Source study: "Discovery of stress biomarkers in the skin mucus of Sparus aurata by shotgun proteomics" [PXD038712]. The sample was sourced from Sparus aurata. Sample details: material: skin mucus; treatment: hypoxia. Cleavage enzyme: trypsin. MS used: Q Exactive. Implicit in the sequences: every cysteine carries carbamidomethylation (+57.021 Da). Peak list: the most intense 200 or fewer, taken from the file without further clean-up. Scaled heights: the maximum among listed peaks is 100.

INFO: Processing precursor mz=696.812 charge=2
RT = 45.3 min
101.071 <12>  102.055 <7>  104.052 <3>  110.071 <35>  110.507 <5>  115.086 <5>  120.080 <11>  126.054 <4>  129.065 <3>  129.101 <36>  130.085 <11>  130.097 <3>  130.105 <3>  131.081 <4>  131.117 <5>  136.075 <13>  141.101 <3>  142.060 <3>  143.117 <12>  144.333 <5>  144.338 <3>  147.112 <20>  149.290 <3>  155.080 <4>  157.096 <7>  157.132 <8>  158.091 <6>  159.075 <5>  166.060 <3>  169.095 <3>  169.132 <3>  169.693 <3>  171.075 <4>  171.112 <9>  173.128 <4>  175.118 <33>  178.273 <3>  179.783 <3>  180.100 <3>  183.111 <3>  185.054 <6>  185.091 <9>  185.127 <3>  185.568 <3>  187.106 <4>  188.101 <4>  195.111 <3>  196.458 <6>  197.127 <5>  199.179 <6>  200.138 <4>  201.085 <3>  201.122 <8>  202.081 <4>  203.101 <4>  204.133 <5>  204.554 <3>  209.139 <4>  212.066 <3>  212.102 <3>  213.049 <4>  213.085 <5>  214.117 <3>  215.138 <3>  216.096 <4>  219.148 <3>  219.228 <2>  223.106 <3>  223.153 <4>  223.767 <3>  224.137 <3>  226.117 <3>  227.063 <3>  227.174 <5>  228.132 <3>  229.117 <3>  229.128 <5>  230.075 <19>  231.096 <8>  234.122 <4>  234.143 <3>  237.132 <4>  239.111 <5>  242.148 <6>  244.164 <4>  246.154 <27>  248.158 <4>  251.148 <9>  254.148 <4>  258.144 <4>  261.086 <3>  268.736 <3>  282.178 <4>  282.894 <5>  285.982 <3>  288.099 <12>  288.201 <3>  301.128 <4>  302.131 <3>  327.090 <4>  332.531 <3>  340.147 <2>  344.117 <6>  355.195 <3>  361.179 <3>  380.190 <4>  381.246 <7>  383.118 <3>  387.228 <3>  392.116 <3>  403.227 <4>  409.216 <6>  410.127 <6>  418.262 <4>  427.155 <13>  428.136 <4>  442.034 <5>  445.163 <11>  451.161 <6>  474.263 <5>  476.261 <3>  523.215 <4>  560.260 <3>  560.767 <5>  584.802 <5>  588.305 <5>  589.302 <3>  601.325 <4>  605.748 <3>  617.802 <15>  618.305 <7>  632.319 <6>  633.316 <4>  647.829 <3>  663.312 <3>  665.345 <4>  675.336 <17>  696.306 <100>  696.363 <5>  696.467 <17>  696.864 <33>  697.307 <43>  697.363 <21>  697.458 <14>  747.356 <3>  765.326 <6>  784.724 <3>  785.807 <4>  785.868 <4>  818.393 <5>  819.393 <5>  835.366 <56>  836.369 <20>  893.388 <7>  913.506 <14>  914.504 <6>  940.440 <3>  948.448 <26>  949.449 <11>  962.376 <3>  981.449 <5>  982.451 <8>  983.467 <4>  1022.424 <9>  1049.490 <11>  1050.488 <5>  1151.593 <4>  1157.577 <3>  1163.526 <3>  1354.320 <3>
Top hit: DNNTICSNLDAR
Reliability: secure
Share of listed intensity explained: 24% | Cleavages seen: 10 of 11 | From protein: Zinc finger CCCH-type containing 7B (ZC3H7B, A0A671VZ02) | Protein positions: 639-650 | Protein's organism: Sparus aurata | Precursor neutral mass: 1391.609 Da
Explained peaks: y1 = 175.12, y2 = 246.15, y3 = 361.18, y4 = 474.26, y5 = 588.31, y6 = 675.34, y7 = 835.37, y8 = 948.45, y9 = 1049.49, b2 = 230.08, b3 = 344.12, b4 = 445.16, y1-NH3 = 158.09, y2-NH3 = 229.13, b2-H2O = 212.07, b2-NH3 = 213.05, b3-NH3 = 327.09, b4-H2O = 427.16, b4-NH3 = 428.14, a2 = 202.08, y7 isotope = 836.37, y8 isotope = 949.45, y9 isotope = 1050.49